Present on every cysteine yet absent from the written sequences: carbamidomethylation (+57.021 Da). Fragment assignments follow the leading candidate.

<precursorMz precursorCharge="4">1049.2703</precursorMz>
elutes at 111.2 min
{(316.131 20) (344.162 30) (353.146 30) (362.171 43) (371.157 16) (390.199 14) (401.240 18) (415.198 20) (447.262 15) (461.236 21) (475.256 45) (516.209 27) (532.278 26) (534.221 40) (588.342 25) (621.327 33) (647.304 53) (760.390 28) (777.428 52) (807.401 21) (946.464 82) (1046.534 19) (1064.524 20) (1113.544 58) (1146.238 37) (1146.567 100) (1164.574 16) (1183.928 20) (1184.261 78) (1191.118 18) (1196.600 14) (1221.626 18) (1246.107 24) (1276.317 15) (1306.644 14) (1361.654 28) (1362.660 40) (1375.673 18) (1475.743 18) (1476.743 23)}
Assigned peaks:
m/z 344.162: int PTY-H2O
m/z 353.146: b4-H2O
m/z 362.171: int PTY
m/z 371.157: b4
m/z 390.199: y3
m/z 415.198: int VPW[Dioxidation]
m/z 461.236: y4
m/z 475.256: int PTYL
m/z 516.209: b5-H2O
m/z 532.278: y5
m/z 534.221: b5
m/z 588.342: int PTYLI
m/z 647.304: b6
m/z 760.390: b7
m/z 946.464: y8
m/z 1146.567: b11
m/z 1361.654: y12
m/z 1362.660: y12 iso1
Top hit: GDPTYLIVTADSTIEKYGLNAVCTHLGCVVPW[Dioxidation]VAAENK
Reliability: 40%
Measured neutral mass: 4193.052 Da

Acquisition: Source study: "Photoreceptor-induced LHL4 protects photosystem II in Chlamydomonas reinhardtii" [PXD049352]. This sample is of Chlamydomonas reinhardtii origin. Mildly lysed cells crosslinked with DMTMM, thylakoids purified and separated by BN-PAGE; LHL4 bands excised, re-crosslinked, in-gel digested; 180 min LC gradient, Orbitrap Exploris 480, stepped HCD, charge 3-8. Enzymatic digestion was performed using trypsin. These spectra were measured on Orbitrap Exploris 480.